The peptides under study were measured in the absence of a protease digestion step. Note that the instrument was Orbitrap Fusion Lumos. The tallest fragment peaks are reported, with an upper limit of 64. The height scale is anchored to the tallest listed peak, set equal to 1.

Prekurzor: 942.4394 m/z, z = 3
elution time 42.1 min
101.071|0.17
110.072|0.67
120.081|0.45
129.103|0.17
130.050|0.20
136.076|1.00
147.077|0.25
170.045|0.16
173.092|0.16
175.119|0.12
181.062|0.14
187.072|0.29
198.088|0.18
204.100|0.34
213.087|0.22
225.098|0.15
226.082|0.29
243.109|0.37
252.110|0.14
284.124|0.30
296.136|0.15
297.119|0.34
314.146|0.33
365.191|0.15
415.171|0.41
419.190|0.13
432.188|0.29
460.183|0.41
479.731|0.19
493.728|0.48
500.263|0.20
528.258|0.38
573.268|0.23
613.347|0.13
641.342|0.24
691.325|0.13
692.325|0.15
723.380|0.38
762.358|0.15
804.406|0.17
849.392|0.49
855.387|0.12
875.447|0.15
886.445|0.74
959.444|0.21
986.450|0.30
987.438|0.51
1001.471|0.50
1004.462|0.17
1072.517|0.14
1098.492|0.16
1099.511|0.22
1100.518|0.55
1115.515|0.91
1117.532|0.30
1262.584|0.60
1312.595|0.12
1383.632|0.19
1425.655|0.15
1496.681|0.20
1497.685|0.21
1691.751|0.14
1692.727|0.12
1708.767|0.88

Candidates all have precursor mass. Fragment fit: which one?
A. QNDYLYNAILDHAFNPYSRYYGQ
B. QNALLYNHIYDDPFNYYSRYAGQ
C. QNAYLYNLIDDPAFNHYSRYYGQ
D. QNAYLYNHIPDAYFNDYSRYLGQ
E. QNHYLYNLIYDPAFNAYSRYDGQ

Answer: D, QNAYLYNHIPDAYFNDYSRYLGQ. Count of matched b and y ions: 3 for A, 4 for B, 4 for C, 13 for D and 3 for E.

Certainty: 99%
Peak identities: 101.071 [a1], 110.072 [imm(H)], 120.081 [imm(F)], 130.050 [y1-NH3], 136.076 [imm(Y)], 147.077 [y1], 187.072 [y2-NH3], 204.100 [y2], 213.087 [PD internal], 225.098 [b2-H2O], 226.082 [b2-NH3], 243.109 [b2], 252.110 [NH internal], 284.124 [PDA internal], 296.136 [b3-H2O], 297.119 [b3-NH3], 314.146 [b3], 365.191 [NHI internal], 415.171 [YNH internal], 460.183 [b4-NH3], 493.728 [b8-H2O²⁺], 528.258 [LYNH internal], 573.268 [b5-NH3], 692.325 [b12-NH3²⁺], 723.380 [y6], 849.392 [b7-H2O], 886.445 [y7], 986.450 [b8-H2O], 987.438 [b8-NH3], 1001.471 [y8], 1004.462 [b8], 1098.492 [y9-NH3], 1100.518 [b9-NH3], 1115.515 [y9], 1262.584 [y10], 1312.595 [b11-NH3], 1383.632 [b12-NH3], 1425.655 [y11], 1496.681 [y12], 1497.685 [y12 13C], 1691.751 [y14-NH3], 1708.767 [y14]